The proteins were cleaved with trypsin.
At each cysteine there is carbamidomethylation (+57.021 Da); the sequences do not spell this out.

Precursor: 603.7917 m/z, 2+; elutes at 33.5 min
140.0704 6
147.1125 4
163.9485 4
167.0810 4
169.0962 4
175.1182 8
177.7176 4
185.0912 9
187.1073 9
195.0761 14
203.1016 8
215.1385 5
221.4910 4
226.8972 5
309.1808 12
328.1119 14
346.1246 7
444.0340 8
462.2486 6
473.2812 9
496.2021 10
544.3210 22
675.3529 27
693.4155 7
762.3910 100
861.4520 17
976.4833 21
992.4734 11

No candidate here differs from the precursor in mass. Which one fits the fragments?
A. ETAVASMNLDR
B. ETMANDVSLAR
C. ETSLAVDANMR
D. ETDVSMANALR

Select D (ETDVSMANALR). Match counts for b and y ions: 2 for A, 2 for B, 2 for C and 8 for D.

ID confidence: 0.99
Interpreted peaks: 175.1182 (y1) | 473.2812 (y4) | 544.3210 (y5) | 675.3529 (y6) | 762.3910 (y7) | 861.4520 (y8) | 976.4833 (y9) | 346.1246 (b3) | 328.1119 (b3-H2O) | 203.1016 (a2) | 169.0962 (int. VS-H2O) | 187.1073 (int. VS)